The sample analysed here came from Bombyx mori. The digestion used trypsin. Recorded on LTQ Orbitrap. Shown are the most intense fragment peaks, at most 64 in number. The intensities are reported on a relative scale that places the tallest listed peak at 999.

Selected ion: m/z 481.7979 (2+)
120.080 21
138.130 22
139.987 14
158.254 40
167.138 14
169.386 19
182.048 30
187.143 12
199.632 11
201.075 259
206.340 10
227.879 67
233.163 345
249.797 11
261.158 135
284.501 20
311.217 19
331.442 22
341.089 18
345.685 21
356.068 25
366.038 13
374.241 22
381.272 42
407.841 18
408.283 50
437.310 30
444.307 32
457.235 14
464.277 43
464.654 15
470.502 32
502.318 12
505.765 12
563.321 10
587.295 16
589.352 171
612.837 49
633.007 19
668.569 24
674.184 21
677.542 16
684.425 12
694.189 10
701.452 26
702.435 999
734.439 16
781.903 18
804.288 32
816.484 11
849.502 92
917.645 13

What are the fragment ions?
502.318 y4; 589.352 y5 +S; 702.435 y6 +L; 849.502 y7 +F; 261.158 b2 +IF; 374.241 b3 +L; 816.484 b7; 684.425 y6-H2O; 233.163 a2; 120.080 imm. F

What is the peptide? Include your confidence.
1. IFLSQ(+0.98)LLK, probability 95%

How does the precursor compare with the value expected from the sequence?
The expected m/z is 481.7997, making the error -3.7 ppm.

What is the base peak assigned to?
The peak at m/z 702.435 is assigned to y6, which represents the last 6 residues (LSQLLK), charge 1+.